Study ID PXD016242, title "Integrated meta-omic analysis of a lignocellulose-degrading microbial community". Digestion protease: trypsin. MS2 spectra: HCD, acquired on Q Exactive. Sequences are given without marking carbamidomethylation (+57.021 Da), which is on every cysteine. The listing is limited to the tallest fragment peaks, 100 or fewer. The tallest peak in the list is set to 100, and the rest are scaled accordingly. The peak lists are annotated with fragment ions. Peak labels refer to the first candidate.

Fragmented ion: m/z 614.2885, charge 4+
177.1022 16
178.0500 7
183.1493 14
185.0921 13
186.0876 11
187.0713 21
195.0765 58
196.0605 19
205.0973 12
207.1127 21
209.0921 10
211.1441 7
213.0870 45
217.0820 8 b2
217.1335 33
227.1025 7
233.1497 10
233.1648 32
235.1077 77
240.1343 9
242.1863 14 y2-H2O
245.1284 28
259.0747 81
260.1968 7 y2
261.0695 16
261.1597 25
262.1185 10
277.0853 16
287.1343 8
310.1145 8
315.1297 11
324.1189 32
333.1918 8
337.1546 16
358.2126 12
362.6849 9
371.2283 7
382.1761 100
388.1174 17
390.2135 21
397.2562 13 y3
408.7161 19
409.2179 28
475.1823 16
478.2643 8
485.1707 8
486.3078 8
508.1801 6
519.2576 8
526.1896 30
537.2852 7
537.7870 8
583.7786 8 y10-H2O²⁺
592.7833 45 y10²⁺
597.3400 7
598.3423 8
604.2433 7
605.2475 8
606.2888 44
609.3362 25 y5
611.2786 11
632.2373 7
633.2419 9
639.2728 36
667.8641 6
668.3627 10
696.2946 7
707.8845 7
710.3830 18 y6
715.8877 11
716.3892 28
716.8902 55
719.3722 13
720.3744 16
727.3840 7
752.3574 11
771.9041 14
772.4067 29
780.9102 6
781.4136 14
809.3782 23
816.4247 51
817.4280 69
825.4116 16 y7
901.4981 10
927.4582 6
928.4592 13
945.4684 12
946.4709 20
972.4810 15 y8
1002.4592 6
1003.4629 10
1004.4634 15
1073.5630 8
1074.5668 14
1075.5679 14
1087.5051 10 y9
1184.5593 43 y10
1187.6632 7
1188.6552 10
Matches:
1. SEGIDIIGFGAGEPDFDTPDHIK with an aluminium ion in place of three protons (+23.958 Da) (unlocalised) (weak, 40%)
Observed mass: 2453.125 Da